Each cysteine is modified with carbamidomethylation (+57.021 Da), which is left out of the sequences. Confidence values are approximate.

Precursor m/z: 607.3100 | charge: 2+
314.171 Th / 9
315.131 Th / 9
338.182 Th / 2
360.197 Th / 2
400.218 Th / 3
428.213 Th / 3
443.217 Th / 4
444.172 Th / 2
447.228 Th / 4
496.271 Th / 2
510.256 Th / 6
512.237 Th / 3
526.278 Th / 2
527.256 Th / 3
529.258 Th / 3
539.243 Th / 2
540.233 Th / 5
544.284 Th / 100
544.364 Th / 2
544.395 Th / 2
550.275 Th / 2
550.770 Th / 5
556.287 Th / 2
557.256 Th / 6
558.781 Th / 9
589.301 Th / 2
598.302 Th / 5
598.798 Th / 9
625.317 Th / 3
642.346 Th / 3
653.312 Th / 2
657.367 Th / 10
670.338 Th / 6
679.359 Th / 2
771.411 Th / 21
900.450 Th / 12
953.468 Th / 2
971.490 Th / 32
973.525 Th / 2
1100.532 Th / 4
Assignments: 360.197 y4, 447.228 y5, 544.284 y6, 657.367 y7, 771.411 y8, 900.450 y9, 971.490 y10, 1100.532 y11, 550.770 y11²⁺, 314.171 b3, 443.217 b4, 557.256 b5, 670.338 b6, 526.278 y6-H2O, 527.256 y6-NH3, 953.468 y10-H2O, 539.243 b5-H2O, 540.233 b5-NH3, 653.312 b6-NH3, 529.258 a5, 642.346 a6, 598.302 parent-H2O²⁺, 598.798 parent-NH3²⁺, 315.131 internal AEN, 428.213 internal AENI, 444.172 internal EAEN
Top hit: LEAENIPSGGAR (0.99)
Modified residues: none; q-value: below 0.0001; Residues the ladder does not order: G9-R12

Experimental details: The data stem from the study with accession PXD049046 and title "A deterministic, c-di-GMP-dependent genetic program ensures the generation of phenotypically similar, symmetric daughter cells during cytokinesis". The sample was taken from Myxococcus xanthus. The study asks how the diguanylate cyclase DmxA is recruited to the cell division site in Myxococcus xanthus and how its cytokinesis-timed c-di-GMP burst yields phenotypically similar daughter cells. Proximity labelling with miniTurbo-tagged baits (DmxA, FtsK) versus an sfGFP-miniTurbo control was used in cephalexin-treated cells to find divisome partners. Recorded for this sample: material: cells; treatment: biotin 100 µM and cephalexin 35 µg/ml; time: 4 h; medium: 1% CTT liquid medium; extract: streptavidin enrichment of biotinylated proteins, on-bead tryptic digest. Digested with trypsin. Fragmentation: HCD; instrument: Orbitrap Exploris 480.